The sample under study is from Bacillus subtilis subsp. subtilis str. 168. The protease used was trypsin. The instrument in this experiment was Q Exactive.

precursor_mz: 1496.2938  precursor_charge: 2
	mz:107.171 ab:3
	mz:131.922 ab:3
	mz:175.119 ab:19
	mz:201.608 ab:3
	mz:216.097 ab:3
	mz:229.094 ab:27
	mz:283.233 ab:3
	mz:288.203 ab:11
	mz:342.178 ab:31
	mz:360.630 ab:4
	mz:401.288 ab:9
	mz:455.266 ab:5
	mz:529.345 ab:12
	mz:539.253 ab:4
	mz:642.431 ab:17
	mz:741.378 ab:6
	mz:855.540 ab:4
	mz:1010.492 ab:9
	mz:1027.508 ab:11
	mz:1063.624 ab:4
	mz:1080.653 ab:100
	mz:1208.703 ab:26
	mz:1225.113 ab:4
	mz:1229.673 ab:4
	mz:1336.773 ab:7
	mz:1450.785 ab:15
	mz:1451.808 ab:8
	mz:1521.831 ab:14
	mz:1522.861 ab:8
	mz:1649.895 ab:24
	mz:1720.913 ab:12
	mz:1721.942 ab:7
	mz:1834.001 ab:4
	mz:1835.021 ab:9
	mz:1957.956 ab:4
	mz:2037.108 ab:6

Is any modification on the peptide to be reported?
No modification to report.

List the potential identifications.
* NNILSQASQAMLAQANQQPQNVLQLLR, probability 0.99

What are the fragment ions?
mz,ion
1080.65,y9+
342.18,b3+
229.09,b2+
1208.70,y10+
1649.90,y14+
175.12,y1+
642.43,y5+
1450.79,y12+
1521.83,y13+
529.35,y4+
1720.91,y15+
288.20,y2+
1027.51,b10+
1010.49,b10-NH3+
401.29,y3+
1336.77,y11+
741.38,b7+
455.27,b4+
1834.00,y16+
855.54,y7+
1063.62,y9-NH3+
216.10,internal SQ

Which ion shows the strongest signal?
m/z 1080.653 = y9+; the last 9 residues (PQNVLQLLR), charge 1+.

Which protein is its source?
Flagellin (hag, P02968), residues 278 to 304.